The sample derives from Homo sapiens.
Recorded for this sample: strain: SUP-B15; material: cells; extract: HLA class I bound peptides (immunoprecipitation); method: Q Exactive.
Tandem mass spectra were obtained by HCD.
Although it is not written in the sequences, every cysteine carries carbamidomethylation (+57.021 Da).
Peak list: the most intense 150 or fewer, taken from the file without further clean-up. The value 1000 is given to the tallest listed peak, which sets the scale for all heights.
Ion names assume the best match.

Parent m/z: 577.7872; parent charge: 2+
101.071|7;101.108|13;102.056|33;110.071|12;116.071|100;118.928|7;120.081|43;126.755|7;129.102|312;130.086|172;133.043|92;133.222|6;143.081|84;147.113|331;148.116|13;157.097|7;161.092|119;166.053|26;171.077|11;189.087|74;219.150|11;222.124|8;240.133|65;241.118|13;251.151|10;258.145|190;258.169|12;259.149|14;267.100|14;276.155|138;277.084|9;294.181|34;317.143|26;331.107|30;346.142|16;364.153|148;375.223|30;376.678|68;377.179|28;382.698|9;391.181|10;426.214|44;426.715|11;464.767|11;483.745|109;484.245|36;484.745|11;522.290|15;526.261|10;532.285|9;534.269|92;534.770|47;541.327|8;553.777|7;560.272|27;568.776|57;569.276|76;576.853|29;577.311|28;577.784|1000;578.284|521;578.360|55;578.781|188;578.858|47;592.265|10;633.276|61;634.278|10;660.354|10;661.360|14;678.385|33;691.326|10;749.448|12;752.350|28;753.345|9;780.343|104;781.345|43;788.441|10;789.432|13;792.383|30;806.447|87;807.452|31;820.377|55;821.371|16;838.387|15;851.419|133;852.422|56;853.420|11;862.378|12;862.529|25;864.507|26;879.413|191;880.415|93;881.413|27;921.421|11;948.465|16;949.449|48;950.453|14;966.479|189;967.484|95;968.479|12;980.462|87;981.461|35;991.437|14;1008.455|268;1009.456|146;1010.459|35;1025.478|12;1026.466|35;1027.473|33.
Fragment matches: 101.071: immonium Q, 101.108: immonium K, 102.056: immonium E, 120.081: immonium F, 129.102: y1-H2O, 130.086: y1-NH3, 133.043: immonium C(cam), 147.113: y1, 148.116: y1 iso1, 161.092: a2, 171.077: b2-H2O, 189.087: b2, 258.145: y2-H2O, 259.149: y2-H2O iso1, 276.155: y2, 317.143: b5 2+, 331.107: b3-H2O, 375.223: y3, 483.745: y7 2+, 484.245: y7 2+ iso1, 484.745: y7 2+ iso2, 522.290: y4, 532.285: int RFVE, 534.269: y8 2+, 534.770: y8 2+ iso1, 568.776: prec-H2O 2+, 569.276: prec-NH3 2+, 577.784: prec 2+, 578.284: prec 2+ iso1, 578.781: prec 2+ iso2, 592.265: int CQRF, 633.276: b5, 634.278: b5 iso1, 661.360: y5-NH3, 752.350: a6, 780.343: b6, 781.345: b6 iso1, 788.441: y6-H2O, 789.432: y6-NH3, 806.447: y6, 807.452: y6 iso1, 851.419: a7, 852.422: a7 iso1, 853.420: a7 iso2, 879.413: b7, 880.415: b7 iso1, 881.413: b7 iso2, 948.465: y7-H2O, 949.449: y7-NH3, 950.453: y7-NH3 iso1, 966.479: y7, 967.484: y7 iso1, 968.479: y7 iso2, 980.462: a8, 981.461: a8 iso1, 991.437: b8-NH3, 1008.455: b8, 1009.456: b8 iso1, 1010.459: b8 iso2
Likeliest peptide: STCQRFVEK
Match confidence: very high
Alternatives: n/a
PTMs: only the fixed ones; Molecular formula: C48H79N15O16S; Calculated mass: 1153.5550 Da; Precursor mass error: +4.2 ppm; From protein: Small ribosomal subunit protein mS23 (MRPS23, Q9Y3D9); Residues: 94-102; Protein's organism: Homo sapiens; Precursor neutral mass: 1153.560 Da; Order taken from the database: Q4-R5